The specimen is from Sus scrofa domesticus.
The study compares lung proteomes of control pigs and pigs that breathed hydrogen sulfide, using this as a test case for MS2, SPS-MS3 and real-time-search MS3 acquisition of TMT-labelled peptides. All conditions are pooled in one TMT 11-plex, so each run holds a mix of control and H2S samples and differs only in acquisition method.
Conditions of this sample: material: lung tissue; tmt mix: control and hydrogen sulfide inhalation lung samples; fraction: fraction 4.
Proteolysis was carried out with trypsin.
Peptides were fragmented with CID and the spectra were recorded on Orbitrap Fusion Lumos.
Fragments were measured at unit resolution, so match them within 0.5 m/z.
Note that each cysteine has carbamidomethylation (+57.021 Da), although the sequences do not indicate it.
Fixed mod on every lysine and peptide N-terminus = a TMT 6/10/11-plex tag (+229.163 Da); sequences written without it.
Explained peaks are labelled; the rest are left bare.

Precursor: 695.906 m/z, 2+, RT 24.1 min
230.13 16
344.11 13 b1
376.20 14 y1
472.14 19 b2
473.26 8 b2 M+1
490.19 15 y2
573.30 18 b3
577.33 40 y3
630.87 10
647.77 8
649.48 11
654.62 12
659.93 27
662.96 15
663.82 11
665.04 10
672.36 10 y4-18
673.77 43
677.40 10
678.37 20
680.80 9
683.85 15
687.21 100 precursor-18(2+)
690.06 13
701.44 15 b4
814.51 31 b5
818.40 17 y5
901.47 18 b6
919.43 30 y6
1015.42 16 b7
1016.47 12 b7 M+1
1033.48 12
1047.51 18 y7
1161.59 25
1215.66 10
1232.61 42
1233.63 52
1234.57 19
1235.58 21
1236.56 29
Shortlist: {"NQTQLSNK": "very strong"}
Theoretical neutral mass: 1389.7982 Da | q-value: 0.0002 | Species: Sus scrofa | Residues whose order the peaks leave open: none